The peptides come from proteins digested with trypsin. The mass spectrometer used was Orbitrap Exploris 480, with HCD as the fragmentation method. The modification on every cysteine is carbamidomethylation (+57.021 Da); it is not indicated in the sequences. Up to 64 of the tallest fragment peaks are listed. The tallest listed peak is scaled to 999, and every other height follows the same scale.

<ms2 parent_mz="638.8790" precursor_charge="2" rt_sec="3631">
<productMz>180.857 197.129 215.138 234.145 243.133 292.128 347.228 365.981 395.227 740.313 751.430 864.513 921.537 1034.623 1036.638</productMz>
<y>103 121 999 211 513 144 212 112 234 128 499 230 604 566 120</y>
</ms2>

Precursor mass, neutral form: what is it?
1275.743 Da, where the mass equals 2 times (m/z − 1.00728).

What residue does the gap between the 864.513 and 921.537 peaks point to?
The spacing comes out at 57.024. That corresponds to glycine (G), residue mass 57.021.

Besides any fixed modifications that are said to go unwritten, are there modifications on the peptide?
No.

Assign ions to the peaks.
234.145,y2
347.228,y3
751.430,y6
864.513,y7
921.537,y8
1034.623,y9
243.133,b2
395.227,b4-18
215.138,a2
292.128,internal YQ

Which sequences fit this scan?
* EILGLLYQLSK | 99%

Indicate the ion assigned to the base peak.
The identity of the m/z 215.138 peak is a2: the first 2 residues (EI), charge 1+, minus CO.

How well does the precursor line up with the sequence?
Referenced to the computed m/z of 638.8792, the error is -0.3 ppm.

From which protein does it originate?
Beta-catenin-like protein hmp-2 (hmp-2, O44326), residues 558 to 568.

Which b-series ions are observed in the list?
b2.